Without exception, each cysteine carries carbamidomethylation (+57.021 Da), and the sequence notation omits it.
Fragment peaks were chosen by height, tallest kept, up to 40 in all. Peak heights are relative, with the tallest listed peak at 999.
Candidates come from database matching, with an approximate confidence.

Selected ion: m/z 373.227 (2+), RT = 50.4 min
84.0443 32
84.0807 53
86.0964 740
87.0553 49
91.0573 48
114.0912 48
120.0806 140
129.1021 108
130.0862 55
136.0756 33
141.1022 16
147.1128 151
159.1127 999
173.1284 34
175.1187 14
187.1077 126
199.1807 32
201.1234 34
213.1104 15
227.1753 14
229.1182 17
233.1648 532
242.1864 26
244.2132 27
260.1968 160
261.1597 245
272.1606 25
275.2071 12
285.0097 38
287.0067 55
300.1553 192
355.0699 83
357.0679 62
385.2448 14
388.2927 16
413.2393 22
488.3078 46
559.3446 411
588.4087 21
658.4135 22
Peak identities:
- 84.0807: imm(K-NH3)
- 86.0964: imm(L/I)
- 129.1021: y1-H2O
- 130.0862: y1-NH3
- 147.1128: y1
- 159.1127: a2
- 187.1077: b2
- 199.1807: IL-CO internal
- 201.1234: DI-CO internal
- 227.1753: IL internal
- 229.1182: DI internal
- 242.1864: y2-H2O
- 260.1968: y2
- 300.1553: ADI internal
- 413.2393: ADIL internal
- 488.3078: y4
- 559.3446: y5
- 658.4135: y6
What it could be:
* SVADILK: 50%
* SVADLIK: 50%
Precursor neutral mass: 744.439 Da

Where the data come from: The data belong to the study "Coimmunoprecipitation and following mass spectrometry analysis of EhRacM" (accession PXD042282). Taxonomy: Entamoeba histolytica HM-1:IMSS. Recorded for this sample: strain: HM-1:IMSS; material: trophozoites; genotype: empty vector (pEhEx-HA mock); treatment: DSP crosslinking; medium: BIS medium; extract: anti-HA co-immunoprecipitation eluate. Proteins were digested with trypsin. Measurements were performed with Orbitrap Fusion Lumos as the instrument.